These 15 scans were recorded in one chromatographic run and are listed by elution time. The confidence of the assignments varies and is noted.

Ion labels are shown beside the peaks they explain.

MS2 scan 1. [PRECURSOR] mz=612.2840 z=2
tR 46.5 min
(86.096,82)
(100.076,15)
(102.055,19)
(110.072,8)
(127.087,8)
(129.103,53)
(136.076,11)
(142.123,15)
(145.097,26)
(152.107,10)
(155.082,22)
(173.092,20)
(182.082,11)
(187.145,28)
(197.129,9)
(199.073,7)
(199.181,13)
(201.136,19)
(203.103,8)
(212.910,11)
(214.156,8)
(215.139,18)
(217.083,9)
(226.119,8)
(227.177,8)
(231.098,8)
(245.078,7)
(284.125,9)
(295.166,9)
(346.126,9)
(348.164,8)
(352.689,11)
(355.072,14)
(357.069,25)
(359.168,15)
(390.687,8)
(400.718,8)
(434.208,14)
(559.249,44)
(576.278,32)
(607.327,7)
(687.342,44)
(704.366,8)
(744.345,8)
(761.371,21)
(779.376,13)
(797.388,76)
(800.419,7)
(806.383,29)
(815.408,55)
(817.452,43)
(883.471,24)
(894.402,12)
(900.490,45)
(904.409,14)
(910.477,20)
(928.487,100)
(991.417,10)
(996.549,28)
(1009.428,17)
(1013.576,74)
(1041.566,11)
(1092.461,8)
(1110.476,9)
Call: no reliable match

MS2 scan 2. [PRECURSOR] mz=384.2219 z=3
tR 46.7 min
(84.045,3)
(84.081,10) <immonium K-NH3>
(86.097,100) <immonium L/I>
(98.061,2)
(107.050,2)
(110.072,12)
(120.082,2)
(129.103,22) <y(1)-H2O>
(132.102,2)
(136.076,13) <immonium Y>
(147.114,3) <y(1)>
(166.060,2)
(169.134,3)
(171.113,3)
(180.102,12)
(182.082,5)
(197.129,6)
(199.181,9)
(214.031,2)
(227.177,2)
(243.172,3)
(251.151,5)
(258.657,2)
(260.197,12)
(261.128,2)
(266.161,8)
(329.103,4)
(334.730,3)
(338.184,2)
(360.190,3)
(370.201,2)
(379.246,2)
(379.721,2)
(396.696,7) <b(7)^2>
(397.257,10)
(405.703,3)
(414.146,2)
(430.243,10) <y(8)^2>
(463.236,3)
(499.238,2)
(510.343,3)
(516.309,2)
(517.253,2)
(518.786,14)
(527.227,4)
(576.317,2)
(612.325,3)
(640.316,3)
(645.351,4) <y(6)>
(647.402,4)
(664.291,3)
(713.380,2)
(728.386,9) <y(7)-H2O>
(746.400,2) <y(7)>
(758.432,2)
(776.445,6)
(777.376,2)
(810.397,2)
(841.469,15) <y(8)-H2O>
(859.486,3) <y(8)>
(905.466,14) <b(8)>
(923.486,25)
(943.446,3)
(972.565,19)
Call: KYITGDNLVK (medium)

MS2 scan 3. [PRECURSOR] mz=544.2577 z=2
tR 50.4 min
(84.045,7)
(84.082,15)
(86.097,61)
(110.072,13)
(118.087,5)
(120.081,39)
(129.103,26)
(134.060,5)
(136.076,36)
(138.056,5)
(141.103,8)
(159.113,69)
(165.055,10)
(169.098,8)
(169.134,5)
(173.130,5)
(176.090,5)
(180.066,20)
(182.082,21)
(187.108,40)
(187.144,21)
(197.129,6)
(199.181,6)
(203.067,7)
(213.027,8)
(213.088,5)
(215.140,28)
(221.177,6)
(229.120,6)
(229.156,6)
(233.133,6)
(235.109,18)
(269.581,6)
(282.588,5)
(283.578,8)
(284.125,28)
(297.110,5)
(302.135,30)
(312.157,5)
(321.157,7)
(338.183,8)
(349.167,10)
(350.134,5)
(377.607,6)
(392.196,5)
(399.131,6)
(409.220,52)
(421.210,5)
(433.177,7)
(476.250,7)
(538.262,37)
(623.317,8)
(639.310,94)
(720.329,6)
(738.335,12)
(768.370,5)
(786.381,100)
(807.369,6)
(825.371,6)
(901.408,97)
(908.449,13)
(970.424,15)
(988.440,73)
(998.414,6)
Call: unidentified

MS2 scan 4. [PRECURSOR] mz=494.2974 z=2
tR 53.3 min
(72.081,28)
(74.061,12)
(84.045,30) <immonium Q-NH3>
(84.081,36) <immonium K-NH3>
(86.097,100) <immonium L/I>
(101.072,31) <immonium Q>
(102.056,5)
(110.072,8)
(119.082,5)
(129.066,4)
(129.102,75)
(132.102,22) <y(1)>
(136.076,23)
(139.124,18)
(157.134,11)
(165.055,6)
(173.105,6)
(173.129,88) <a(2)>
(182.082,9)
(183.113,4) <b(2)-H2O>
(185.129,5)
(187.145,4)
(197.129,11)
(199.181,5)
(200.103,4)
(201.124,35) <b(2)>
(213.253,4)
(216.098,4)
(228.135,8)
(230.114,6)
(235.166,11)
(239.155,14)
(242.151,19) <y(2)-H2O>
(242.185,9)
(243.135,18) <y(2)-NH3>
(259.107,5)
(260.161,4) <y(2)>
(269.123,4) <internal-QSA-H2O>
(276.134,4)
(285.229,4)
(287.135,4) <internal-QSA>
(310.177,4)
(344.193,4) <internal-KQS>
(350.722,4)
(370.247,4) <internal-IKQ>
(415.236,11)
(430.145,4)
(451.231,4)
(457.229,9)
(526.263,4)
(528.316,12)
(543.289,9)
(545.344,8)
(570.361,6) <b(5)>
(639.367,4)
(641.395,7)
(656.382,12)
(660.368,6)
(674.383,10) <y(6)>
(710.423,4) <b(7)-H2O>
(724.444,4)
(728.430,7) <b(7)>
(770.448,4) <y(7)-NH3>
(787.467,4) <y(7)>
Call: SLIKQSAQL (fairly high)
Precursor mass error: +4.3 ppm

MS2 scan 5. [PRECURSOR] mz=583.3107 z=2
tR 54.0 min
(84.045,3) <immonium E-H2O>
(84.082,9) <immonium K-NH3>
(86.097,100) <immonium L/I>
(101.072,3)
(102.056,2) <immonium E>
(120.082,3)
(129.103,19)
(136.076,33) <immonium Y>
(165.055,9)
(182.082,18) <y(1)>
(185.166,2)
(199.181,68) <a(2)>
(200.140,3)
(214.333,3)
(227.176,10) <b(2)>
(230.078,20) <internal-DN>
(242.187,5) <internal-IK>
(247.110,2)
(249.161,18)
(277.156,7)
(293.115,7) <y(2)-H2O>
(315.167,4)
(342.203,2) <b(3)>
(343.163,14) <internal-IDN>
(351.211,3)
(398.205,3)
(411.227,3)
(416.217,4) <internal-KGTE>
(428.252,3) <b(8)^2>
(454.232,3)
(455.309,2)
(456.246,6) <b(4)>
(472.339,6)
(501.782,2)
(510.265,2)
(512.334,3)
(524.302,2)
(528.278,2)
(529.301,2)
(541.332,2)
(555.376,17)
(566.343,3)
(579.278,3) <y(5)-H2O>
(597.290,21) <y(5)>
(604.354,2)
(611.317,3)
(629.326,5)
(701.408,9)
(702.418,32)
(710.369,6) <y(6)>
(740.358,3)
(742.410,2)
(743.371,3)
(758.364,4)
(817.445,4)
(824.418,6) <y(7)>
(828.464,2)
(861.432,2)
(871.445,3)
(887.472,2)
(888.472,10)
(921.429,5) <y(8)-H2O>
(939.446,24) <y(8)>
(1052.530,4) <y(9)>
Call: IIDNIKGTEY (high)
Precursor mass error: +3.6 ppm

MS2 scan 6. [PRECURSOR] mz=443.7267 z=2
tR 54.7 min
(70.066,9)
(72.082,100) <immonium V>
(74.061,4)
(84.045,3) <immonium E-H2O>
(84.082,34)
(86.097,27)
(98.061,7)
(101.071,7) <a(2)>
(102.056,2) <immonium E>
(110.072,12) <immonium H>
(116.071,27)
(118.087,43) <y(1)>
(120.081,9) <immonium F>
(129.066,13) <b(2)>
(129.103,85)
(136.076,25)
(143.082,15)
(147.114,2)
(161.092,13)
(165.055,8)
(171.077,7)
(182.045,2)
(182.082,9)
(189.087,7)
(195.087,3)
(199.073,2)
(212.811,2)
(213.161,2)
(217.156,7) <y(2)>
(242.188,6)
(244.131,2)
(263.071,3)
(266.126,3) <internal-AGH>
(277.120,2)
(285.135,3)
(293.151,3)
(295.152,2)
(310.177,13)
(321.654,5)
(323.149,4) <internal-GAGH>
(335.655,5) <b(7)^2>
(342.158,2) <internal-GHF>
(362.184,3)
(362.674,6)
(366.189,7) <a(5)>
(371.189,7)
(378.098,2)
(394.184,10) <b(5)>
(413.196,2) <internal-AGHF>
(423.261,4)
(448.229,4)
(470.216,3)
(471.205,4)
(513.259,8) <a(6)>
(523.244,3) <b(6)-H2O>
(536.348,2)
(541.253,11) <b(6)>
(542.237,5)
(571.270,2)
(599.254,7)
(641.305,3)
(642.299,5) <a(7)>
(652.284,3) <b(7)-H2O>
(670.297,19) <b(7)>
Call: AGAGHFEVV (fairly high)
Precursor mass error: +4.9 ppm

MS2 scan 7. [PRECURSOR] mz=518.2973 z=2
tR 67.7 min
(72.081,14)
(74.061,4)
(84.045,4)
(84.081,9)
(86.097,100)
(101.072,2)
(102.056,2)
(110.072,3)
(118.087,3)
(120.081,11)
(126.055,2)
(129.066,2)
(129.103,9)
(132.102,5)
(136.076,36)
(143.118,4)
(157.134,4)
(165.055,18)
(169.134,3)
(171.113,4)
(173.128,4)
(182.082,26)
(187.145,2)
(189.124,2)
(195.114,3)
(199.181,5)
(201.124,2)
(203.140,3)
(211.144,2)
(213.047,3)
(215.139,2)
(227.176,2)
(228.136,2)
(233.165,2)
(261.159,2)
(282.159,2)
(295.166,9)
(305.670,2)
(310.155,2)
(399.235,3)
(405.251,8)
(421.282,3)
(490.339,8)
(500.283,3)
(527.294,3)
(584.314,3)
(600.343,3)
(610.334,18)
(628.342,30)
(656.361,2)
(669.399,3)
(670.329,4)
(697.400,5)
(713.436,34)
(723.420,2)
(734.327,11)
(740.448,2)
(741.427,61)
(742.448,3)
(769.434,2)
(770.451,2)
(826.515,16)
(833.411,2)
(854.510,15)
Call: not identified

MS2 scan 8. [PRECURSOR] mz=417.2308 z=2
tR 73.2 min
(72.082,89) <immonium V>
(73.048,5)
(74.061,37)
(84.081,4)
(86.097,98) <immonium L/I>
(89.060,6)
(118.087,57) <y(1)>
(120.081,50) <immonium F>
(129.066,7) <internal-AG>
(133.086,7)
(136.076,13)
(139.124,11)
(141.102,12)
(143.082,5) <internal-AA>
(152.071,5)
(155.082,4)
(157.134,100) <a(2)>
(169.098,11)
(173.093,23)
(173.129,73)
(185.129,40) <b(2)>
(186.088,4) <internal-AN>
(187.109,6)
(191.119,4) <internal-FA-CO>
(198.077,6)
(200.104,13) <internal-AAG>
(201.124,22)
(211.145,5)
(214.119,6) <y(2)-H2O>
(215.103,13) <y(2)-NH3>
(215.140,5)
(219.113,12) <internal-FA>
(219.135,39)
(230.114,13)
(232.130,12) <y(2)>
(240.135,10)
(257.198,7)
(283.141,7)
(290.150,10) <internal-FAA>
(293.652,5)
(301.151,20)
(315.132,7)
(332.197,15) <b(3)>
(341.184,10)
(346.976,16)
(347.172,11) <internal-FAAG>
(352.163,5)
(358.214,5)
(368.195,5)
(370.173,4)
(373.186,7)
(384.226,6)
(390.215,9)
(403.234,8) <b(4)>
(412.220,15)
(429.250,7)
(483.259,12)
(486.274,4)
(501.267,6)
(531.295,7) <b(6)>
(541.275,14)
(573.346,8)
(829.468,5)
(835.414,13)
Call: ALFAAGANV (fairly high)
Precursor mass error: +3.3 ppm

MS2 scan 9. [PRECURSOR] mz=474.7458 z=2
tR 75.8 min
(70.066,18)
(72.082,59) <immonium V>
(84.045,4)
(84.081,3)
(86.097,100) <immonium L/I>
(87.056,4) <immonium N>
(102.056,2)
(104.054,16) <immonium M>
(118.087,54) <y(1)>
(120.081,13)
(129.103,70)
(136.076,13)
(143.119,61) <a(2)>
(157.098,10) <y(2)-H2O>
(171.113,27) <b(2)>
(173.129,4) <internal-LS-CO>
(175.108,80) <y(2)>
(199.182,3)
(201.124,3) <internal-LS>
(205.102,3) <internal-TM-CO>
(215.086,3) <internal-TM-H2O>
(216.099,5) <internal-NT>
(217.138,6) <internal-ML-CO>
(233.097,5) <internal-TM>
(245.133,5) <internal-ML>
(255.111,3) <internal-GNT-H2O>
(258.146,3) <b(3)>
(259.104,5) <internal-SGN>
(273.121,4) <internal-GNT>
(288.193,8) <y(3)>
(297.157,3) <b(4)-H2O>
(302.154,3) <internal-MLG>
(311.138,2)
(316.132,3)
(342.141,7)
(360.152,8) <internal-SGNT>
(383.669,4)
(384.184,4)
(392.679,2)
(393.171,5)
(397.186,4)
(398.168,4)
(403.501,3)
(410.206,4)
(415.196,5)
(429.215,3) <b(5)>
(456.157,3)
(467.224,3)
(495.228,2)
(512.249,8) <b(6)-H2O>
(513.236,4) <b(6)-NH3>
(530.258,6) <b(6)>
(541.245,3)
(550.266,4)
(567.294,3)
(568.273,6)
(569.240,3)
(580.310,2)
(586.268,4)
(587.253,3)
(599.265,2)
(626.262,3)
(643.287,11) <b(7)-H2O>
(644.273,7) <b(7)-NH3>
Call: GLSGNTMLGV (high)
Precursor mass error: +2.6 ppm

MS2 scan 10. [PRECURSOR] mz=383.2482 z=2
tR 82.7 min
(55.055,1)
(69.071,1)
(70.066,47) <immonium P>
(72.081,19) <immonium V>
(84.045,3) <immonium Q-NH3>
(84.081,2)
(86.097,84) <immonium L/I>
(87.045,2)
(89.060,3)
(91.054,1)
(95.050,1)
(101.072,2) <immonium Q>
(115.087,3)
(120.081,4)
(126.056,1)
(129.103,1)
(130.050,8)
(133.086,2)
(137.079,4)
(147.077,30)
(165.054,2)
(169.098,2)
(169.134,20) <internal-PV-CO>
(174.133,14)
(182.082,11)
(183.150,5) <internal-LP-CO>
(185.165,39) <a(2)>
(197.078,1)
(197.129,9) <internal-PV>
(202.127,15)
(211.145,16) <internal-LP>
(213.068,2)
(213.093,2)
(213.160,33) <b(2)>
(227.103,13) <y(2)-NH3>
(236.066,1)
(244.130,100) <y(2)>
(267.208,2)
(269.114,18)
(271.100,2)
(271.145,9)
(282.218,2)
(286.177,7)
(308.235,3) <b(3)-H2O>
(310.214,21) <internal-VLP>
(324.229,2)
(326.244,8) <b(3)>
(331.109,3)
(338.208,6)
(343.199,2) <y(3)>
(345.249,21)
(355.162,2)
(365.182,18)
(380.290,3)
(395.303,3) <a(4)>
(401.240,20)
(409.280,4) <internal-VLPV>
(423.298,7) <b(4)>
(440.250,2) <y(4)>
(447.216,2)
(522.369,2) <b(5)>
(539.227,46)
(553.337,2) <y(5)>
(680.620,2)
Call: LVLPVQP (very low) or VIPVLPQ (very low)
Different peptides fit this precursor.

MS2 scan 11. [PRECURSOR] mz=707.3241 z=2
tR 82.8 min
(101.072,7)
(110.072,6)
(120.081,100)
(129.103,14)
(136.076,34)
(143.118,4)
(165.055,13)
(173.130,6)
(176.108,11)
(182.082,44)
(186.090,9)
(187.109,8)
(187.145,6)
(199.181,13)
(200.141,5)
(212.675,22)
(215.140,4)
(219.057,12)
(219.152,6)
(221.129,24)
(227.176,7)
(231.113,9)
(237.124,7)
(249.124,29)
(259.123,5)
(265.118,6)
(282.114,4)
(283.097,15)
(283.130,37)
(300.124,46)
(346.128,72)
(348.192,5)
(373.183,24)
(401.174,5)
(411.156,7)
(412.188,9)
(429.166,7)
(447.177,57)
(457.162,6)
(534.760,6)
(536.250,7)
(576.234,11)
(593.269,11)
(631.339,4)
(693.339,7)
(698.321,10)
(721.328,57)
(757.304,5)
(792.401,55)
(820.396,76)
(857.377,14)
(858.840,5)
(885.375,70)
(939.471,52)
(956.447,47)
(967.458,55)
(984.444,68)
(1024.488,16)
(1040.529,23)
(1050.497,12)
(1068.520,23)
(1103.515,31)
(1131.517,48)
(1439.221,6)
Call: no peptide assigned

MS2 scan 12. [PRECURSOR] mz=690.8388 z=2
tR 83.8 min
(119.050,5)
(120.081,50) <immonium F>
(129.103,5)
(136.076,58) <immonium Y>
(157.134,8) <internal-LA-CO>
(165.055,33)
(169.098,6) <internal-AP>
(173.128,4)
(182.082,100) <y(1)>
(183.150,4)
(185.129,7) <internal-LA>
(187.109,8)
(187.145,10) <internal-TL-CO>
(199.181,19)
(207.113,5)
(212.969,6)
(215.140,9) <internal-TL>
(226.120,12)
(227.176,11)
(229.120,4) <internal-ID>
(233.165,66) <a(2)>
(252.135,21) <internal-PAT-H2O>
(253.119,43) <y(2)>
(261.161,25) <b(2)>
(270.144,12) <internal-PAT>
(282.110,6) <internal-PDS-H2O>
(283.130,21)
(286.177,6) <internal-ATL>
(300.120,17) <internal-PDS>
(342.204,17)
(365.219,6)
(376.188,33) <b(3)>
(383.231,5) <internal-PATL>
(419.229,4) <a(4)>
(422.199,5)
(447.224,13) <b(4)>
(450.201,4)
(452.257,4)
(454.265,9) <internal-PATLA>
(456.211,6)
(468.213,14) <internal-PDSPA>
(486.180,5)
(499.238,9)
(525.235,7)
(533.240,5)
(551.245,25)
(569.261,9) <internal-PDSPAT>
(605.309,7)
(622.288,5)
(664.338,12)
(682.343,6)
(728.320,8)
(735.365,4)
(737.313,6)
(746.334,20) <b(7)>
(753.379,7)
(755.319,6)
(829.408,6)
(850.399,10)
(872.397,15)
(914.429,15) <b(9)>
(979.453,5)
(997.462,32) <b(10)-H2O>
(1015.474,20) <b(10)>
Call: FIDAPDSPATLAY (high)
Precursor mass error: +1.6 ppm

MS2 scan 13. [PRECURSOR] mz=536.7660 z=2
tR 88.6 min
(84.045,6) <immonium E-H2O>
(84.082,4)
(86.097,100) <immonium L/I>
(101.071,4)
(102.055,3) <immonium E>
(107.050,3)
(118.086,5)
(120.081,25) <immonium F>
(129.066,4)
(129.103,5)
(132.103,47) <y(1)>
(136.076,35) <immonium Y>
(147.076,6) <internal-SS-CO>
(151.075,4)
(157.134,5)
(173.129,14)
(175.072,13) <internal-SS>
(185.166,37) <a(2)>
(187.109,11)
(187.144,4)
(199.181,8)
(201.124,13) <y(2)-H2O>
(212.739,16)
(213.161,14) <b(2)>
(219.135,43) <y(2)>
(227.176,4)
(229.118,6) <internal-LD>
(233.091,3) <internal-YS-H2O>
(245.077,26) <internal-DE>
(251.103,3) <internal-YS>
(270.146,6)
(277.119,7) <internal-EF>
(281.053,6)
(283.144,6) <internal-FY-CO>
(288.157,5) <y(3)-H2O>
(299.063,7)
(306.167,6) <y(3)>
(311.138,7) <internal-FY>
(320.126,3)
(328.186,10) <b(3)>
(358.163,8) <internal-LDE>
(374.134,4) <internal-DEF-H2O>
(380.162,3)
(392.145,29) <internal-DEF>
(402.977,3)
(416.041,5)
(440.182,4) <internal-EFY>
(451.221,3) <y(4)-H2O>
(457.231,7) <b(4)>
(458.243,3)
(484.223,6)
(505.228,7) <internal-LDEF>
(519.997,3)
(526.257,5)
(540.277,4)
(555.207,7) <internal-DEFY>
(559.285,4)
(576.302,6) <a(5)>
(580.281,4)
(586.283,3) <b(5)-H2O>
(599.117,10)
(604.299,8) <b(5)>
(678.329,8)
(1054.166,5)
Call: VLDEFYSSL (high)
Precursor mass error: +4.7 ppm

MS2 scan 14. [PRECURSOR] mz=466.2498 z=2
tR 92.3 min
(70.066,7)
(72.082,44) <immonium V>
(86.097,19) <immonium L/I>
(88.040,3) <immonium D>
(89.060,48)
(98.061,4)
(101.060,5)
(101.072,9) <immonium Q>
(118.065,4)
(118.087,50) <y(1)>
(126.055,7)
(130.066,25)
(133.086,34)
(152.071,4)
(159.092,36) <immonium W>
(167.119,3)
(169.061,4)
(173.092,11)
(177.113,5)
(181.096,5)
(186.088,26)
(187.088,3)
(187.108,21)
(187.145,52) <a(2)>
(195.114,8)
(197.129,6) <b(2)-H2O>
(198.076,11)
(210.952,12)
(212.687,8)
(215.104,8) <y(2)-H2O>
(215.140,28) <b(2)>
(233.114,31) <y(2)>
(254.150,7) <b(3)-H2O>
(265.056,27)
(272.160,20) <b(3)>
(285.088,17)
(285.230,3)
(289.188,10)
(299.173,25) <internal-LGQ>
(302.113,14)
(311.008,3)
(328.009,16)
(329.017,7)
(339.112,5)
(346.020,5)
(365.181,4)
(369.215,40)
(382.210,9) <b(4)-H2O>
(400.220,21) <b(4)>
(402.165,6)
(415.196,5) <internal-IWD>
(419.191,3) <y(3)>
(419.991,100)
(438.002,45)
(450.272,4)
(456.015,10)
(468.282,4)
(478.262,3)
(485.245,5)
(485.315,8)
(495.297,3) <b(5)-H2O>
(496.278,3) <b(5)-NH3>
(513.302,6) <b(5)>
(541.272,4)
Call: TLGQIWDV (fairly high)
Precursor mass error: +4.3 ppm

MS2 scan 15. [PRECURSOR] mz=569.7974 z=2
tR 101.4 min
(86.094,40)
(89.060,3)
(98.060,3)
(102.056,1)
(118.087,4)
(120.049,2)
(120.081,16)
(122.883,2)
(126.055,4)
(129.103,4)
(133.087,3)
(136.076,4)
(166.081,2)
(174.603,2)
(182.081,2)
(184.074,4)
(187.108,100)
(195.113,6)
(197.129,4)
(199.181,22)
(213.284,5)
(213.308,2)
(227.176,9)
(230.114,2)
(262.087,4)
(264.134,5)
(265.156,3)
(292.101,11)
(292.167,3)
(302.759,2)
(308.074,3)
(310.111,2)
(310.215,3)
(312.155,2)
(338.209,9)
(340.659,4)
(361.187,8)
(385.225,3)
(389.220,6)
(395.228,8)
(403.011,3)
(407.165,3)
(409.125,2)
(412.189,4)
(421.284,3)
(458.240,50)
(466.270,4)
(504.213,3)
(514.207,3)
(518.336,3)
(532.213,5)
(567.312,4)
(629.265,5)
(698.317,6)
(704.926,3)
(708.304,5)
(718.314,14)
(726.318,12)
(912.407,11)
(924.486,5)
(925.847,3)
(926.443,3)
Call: no confident match

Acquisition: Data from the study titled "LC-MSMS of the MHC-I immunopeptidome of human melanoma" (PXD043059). Sample organism: Homo sapiens. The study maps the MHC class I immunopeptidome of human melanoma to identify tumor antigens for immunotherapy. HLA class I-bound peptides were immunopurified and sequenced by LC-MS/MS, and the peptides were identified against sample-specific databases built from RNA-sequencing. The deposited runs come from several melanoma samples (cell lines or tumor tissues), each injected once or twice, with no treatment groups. The sample: extract: MHC class I immunoprecipitated peptides. The peptides under study were measured in the absence of a protease digestion step. Tandem mass spectra were obtained on orbitrap.